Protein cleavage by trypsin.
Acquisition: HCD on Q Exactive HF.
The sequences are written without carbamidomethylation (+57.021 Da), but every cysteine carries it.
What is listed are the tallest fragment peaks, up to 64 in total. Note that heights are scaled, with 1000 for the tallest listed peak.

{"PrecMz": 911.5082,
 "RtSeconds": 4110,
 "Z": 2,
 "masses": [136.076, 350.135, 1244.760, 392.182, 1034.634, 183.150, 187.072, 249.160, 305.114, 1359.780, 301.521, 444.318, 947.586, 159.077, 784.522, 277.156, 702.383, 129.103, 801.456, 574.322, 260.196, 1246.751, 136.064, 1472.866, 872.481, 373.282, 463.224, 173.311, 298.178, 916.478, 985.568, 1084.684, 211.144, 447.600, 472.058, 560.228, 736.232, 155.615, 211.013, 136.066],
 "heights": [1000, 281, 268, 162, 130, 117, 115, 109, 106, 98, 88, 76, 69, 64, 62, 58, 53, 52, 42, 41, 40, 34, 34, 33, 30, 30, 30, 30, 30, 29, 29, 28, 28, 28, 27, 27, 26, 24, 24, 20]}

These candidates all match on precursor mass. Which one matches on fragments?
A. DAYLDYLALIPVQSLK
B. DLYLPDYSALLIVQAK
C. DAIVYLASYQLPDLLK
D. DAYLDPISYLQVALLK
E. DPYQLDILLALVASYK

D, which is DAYLDPISYLQVALLK.

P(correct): 99%
Peak assignments:
129.10 y_1-H2O
136.08 immonium Y
159.08 a_2
183.15 internal PI-CO
187.07 b_2
211.14 internal PI
249.16 internal YL-CO
260.20 y_2
277.16 internal YL
298.18 internal PIS
350.14 b_3
373.28 y_3
392.18 internal YLD
444.32 y_4
463.22 b_4
560.23 b_5-H2O
574.32 internal PISYL
702.38 internal PISYLQ
784.52 y_7
947.59 y_8
1034.63 y_9
1244.76 y_11
1359.78 y_12
1472.87 y_13